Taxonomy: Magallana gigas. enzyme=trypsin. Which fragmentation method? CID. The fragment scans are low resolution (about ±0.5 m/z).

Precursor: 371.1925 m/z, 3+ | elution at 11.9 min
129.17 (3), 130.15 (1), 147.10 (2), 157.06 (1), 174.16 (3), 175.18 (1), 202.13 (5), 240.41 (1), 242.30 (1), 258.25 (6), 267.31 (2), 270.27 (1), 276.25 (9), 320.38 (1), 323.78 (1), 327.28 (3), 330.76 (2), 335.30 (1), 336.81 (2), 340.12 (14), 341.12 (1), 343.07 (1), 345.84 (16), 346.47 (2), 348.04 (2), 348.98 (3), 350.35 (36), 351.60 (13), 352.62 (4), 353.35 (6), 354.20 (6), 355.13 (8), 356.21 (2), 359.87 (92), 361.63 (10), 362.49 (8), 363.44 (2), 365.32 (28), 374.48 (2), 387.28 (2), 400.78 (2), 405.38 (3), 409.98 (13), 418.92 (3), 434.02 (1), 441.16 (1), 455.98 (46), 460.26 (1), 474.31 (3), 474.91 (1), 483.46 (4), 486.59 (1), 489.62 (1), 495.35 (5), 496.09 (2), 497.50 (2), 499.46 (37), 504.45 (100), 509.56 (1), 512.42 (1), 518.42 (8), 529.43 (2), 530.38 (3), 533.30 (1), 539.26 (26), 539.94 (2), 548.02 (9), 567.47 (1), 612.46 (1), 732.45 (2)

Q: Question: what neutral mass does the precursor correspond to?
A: 1110.556 Da [(m/z − 1.00728) × 3].

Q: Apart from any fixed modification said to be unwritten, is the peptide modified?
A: Negative.

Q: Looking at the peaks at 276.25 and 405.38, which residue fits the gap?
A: The observed gap, 129.13, agrees with the residue mass of glutamate (E), 129.04.

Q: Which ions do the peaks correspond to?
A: 455.98 y7²⁺, 499.46 y8²⁺, 409.98 b7-H2O²⁺, 276.25 y2, 202.13 b2, 483.46 b8²⁺, 129.17 y1-H2O, 418.92 b7²⁺, 405.38 y3, 174.16 a2, 374.48 y6²⁺, 147.10 y1

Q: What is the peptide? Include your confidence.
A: {"NSYTLKEEK": "very high, 99%"}

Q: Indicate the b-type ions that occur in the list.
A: b2, b7 and b8.

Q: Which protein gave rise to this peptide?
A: Uncharacterized protein (CGI_10004952, K1Q2W7), residues 61 to 69; number of other genes with the same peptide: 1.

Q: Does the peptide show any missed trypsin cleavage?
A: Yes, 1; the enzyme did not cut after K6.